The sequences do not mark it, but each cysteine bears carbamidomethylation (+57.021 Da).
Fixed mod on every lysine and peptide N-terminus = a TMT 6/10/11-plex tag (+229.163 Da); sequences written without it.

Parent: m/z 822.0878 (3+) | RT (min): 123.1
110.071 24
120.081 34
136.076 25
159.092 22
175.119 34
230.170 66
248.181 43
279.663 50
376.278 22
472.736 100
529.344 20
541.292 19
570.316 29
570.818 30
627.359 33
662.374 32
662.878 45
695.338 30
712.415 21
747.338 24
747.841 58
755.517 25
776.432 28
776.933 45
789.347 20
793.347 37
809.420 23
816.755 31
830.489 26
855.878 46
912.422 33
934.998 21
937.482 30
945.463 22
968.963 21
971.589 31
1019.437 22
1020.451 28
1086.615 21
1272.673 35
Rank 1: GRDPSSDTFGEDSELLLQIR (confidence 90%)
Chemical formula: C102[13C]4H171N28[15N]O38 | Error: -1.2 ppm | Bond coverage: 8 of 19 | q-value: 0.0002 | Precursor neutral mass: 2463.242 Da | Order taken from the database: G1-D3, P4-D7, T8-F9, G10-E11, S13-E14, L17-I19
Annotation: 120.081: immonium F; 175.119: y1; 230.170: tag ion; 279.663: b3++; 472.736: b7++; 529.344: y4; 541.292: b3-NH3; 747.338: b12++; 755.517: y6; 945.463: y17-NH3++; 971.589: y8; 1086.615: y9; 1272.673: y11

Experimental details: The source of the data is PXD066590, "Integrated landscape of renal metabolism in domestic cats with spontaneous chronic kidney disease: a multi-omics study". This sample is of Felis catus origin. The sample: material: kidney medulla. Enzymatic digestion was performed using trypsin. Mass spectrometer: Orbitrap Fusion Lumos.